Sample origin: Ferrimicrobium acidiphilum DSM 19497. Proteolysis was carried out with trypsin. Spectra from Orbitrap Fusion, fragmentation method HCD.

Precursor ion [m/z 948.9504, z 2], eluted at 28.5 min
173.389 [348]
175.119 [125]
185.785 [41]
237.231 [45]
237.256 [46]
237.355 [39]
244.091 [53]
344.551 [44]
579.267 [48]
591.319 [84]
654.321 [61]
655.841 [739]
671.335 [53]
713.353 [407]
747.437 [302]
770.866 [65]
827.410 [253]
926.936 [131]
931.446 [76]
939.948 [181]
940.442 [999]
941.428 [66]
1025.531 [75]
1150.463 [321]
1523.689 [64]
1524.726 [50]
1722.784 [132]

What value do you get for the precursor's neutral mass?
The m/z less the proton mass (1.00728), all multiplied by 2, is 1895.886 Da.

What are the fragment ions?
175.119: y1; 747.437: y7; 1025.531: y9; 591.319: y10^2+; 655.841: y11^2+; 713.353: y12^2+; 770.866: y13^2+; 827.410: y14^2+; 244.091: b2; 1150.463: b9; 1722.784: b15; 1523.689: y13-17; 939.948: precursor-18^2+; 940.442: precursor-17^2+

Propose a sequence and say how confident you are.
NEIDDERYDTATSLVR [very strong, 99%]